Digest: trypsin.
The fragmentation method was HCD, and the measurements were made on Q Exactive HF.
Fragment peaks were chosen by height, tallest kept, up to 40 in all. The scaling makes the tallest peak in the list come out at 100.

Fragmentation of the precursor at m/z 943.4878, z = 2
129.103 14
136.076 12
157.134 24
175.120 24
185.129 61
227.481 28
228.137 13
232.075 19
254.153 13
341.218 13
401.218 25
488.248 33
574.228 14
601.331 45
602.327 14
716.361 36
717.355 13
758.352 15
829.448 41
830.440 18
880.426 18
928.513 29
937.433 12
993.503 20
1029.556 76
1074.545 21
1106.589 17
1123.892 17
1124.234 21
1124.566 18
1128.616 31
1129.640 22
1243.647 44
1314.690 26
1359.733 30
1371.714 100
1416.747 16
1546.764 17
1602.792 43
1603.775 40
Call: none found
Neutral mass: 1884.961 Da